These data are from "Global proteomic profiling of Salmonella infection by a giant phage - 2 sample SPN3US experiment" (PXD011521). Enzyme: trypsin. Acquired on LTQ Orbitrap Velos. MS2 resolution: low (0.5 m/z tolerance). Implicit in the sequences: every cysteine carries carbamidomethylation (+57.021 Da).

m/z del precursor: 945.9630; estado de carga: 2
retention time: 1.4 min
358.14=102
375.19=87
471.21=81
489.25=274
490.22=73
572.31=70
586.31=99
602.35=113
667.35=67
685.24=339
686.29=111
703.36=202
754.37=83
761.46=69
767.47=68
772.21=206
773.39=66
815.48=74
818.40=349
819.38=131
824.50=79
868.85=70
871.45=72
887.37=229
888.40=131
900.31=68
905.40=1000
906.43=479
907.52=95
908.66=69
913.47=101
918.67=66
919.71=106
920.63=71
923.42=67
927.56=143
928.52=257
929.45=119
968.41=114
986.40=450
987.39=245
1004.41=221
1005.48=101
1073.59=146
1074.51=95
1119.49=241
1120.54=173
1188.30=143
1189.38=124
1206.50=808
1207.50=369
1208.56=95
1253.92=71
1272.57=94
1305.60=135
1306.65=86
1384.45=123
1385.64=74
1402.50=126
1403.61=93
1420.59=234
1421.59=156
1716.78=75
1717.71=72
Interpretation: N[Deamidated]ELLDVSDVSDTINSIR (prob. 95%)
Chemical formula: C78H131N21O33
Calculated monoisotopic mass: 1889.9218 Da
Backbone bonds with an ion: 13 of 16
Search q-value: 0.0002
Precursor neutral mass: 1889.911 Da
Assigned peaks: y3+ = 375.19 | y4+ = 489.25 | y5+ = 602.35 | y6+ = 703.36 | y7+ = 818.40 | y8+ = 905.40 | y9+ = 1004.41 | y10+ = 1119.49 | y11+ = 1206.50 | y12+ = 1305.60 | y13+ = 1420.59 | y14++ = 767.47 | b3+ = 358.14 | b4+ = 471.21 | b5+ = 586.31 | b6+ = 685.24 | b7+ = 772.21 | b8+ = 887.37 | b9+ = 986.40 | b13+ = 1402.50 | b16+ = 1716.78 | b6-H2O+ = 667.35 | b7-H2O+ = 754.37 | b9-H2O+ = 968.41 | b12-NH3+ = 1272.57 | y4+ isotope = 490.22 | b7+ isotope = 773.39 | y7+ isotope = 819.38 | b8+ isotope = 888.40 | y8+ isotope = 906.43 | b9+ isotope = 987.39 | y9+ isotope = 1005.48 | y10+ isotope = 1120.54 | y11+ isotope = 1207.50 | y12+ isotope = 1306.65 | y13+ isotope = 1421.59 | b16+ isotope = 1717.71